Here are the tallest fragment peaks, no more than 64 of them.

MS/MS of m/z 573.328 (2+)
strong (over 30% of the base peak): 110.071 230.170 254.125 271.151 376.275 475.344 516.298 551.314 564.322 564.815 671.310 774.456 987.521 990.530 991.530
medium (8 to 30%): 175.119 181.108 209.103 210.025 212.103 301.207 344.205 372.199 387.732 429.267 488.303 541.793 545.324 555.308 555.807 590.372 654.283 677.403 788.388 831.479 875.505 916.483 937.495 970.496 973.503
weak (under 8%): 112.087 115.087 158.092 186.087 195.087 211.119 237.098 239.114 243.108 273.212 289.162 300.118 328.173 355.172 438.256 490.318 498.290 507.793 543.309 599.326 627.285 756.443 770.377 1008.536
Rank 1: NRTPSDVK(+229.16) [99%]
Explained intensity: 52% | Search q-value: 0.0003 | Neutral mass: 1144.641 Da | Residues whose order the peaks leave open: N1-R2
Peaks accounted for: 376.275 (y1), 475.344 (y2), 590.372 (y3), 677.403 (y4), 774.456 (y5), 387.732 (y5++), 875.505 (y6), 438.256 (y6++), 271.151 (b2), 372.199 (b3), 671.310 (b6), 770.377 (b7), 756.443 (y5-H2O), 507.793 (y7-NH3++), 254.125 (b2-NH3), 355.172 (b3-NH3), 654.283 (b6-NH3), 344.205 (a3), 564.322 (precursor-H2O++), 564.815 (precursor-NH3++), 300.118 (int(PSD)), 112.087 (imm. R-NH3), 230.170 (cleaved tag)

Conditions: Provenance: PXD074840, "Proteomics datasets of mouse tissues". Species sampled: Mus musculus. Sample details: strain: C57BL/6N; sex: male and female mixed in TMT set. The protease here was trypsin. The spectra come from Orbitrap Exploris 240, and fragmentation was by HCD.